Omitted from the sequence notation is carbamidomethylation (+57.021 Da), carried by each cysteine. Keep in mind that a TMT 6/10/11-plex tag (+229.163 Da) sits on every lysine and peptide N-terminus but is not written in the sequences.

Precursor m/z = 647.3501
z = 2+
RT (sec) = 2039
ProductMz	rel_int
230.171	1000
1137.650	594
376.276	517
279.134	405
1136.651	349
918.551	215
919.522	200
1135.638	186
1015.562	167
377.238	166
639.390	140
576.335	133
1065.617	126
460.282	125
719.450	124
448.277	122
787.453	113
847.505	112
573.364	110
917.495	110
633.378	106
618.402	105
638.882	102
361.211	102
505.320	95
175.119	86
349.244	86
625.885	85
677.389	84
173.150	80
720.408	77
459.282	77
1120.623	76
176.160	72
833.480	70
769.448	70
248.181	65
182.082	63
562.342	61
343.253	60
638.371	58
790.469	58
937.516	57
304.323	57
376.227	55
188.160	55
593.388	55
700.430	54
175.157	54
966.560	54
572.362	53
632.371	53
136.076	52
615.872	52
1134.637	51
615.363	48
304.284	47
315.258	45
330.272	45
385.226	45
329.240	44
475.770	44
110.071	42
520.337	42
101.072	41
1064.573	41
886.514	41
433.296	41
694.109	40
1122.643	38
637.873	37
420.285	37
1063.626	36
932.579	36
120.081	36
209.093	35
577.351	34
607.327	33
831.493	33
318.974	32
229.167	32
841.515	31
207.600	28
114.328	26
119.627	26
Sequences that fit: {"TQIQSVEPY": "medium, 80%"}
Assigned peaks: [(182.08, "y1"), (279.13, "y2"), (459.28, "b2"), (572.36, "b3"), (700.43, "b4"), (787.45, "b5"), (886.51, "b6"), (1015.56, "b7"), (769.45, "b5-H2O"), (101.07, "Q immonium"), (136.08, "Y immonium"), (230.17, "whole tag")]

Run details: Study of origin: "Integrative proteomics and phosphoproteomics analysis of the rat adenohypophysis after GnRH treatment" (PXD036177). The biological source of the sample is Rattus norvegicus. Sample conditions: material: adenohypophysis; multiplexed conditions: negative control and GnRH (gonadorelin) treated. Digest: trypsin. Mass spectrometer Q Exactive HF, fragmentation HCD.